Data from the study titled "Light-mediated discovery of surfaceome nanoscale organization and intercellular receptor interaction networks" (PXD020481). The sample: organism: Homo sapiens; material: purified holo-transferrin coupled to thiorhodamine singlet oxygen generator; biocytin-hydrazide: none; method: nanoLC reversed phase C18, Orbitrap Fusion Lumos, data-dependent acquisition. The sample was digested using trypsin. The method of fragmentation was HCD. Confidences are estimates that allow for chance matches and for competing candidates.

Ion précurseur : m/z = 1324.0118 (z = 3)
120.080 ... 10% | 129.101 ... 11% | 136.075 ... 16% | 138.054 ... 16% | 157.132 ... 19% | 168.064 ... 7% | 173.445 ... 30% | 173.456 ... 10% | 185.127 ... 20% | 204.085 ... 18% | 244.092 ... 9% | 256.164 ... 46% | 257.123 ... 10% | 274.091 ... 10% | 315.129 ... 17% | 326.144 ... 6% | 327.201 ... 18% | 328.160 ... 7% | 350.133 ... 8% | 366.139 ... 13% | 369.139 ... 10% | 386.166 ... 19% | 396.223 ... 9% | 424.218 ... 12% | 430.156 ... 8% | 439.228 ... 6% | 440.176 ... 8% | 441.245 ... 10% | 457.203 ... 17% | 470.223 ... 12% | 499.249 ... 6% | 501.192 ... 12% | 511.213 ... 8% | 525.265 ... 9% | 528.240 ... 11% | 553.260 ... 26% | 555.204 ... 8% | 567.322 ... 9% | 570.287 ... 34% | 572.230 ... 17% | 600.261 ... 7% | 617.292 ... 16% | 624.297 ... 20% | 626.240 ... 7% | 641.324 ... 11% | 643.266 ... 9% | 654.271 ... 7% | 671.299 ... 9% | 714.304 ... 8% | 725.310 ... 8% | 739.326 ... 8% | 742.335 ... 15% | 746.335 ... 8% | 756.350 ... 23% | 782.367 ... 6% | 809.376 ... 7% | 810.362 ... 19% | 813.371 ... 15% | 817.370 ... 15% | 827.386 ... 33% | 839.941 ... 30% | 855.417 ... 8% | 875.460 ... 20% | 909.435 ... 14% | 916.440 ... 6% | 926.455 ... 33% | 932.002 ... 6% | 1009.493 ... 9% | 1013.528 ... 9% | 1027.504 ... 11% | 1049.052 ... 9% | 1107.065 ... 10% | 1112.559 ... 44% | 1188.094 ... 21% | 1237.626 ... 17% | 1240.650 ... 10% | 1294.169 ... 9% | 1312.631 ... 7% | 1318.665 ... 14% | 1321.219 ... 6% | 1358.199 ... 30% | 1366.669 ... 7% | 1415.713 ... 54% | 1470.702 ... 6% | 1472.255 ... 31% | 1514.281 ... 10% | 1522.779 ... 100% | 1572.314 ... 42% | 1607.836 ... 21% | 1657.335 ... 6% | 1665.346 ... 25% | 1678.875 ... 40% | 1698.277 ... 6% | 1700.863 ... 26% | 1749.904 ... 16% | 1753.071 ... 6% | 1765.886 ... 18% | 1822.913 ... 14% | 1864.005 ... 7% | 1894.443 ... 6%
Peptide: unidentified
Precursor neutral mass: 3969.014 Da